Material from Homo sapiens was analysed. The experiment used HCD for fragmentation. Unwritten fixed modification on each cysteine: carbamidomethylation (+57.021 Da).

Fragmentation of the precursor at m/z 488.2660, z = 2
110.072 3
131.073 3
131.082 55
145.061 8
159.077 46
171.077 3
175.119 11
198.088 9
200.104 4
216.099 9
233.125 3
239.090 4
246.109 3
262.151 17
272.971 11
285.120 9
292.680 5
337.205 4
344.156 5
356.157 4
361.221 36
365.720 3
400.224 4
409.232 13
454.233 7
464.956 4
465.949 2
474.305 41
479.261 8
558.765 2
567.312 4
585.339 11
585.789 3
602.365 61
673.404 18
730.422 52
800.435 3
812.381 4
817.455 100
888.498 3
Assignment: SASGAQIVSR
How sure: 0.99
Explained intensity: 91%
Protein: von Willebrand factor C and EGF domain-containing protein (VWCE, Q96DN2)
Matched peaks:
110.072 3 ?
131.073 3 ?
131.082 55 a2
145.061 8 int(SG)
159.077 46 b2
171.077 3 ?
175.119 11 y1
198.088 9 int(ASG-H2O)
200.104 4 int(AQ)
216.099 9 int(ASG)
233.125 3 ?
239.090 4 ?
246.109 3 b3
262.151 17 y2
272.971 11 ?
285.120 9 b4-H2O
292.680 5 y5-H2O²⁺
337.205 4 y6²⁺
344.156 5 int(SGAQ)
356.157 4 b5-H2O
361.221 36 y3
365.720 3 y7²⁺
400.224 4 y8-H2O²⁺
409.232 13 y8²⁺
454.233 7 ?
464.956 4 ?
465.949 2 ?
474.305 41 y4
479.261 8 parent-H2O²⁺
558.765 2 ?
567.312 4 ?
585.339 11 y5-NH3
585.789 3 ?
602.365 61 y5
673.404 18 y6
730.422 52 y7
800.435 3 y8-NH3
812.381 4 ?
817.455 100 y8
888.498 3 y9